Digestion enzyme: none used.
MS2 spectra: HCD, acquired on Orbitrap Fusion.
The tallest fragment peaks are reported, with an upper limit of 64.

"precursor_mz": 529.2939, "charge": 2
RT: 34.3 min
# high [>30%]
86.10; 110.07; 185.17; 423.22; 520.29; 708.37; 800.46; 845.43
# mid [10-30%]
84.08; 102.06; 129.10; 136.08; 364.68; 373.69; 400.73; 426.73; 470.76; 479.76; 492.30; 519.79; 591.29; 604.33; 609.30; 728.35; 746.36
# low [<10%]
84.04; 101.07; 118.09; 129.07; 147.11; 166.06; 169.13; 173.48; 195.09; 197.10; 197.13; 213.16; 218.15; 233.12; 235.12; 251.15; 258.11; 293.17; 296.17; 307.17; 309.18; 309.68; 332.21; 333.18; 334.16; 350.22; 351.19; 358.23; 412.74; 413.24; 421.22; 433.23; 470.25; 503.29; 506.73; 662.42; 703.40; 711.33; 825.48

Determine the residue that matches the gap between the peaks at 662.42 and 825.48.
Difference 163.06, in line with tyrosine (Y) (residue mass 163.06).

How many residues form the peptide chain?
Its length is 9 residues.

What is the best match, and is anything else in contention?
VIHGRVYDV - very high, 99%

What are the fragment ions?
423.22 y7++; 845.43 y7; 110.07 H immonium; 708.37 y6; 86.10 L/I immonium; 520.29 parent-H2O++; 185.17 a2; 479.76 y8++; 470.76 b8++; 136.08 Y immonium; 350.22 b3; 413.24 b7++; 118.09 y1; 213.16 b2; 351.19 internal HGR; 233.12 y2; 251.15 internal IH; 195.09 internal HG; 332.21 b3-H2O; 825.48 b7; 662.42 b6

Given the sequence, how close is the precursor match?
m/z calculated: 529.2931. Resulting error: +1.5 ppm.

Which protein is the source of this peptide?
Cytochrome b5 type B (CYB5B, O43169), residues 44 to 52.

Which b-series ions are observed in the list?
b2, b3, b6, b7 and b8.